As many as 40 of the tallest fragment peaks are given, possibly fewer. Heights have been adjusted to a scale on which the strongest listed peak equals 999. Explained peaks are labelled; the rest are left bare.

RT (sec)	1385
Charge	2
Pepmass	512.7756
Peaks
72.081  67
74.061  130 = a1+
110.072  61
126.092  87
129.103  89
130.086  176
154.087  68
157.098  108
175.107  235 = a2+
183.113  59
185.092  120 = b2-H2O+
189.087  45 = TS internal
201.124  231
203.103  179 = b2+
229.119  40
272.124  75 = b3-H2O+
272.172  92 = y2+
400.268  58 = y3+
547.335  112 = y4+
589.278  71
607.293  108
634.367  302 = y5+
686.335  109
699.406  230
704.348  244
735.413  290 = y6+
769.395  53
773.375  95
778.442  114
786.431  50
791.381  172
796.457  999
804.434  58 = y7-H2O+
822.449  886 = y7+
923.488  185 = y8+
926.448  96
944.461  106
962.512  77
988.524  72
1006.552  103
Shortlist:
#1 TTSTSFKPR [near certain, 99%]
Intensity explained: 43%
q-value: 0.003
Protein match: Histone-lysine N-methyltransferase SETD1A (SETD1A, O15047)
Location: 291-299
Neutral mass: 1023.537 Da
Residues the ladder does not order: P8-R9

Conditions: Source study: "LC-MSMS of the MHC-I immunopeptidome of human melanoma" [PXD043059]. The sample comes from Homo sapiens. Tissue or cell lysis in CHAPS buffer, MHC I immunoprecipitation with W6/32 antibody beads, acid elution, C18 stage-tip peptide isolation; nanoLC-MS/MS on Orbitrap (Q Exactive HF / HF-X), positive mode, data-dependent acquisition. Experimental condition: extract: MHC class I immunoprecipitated peptides. Take into account that no protease digestion was applied to these peptides.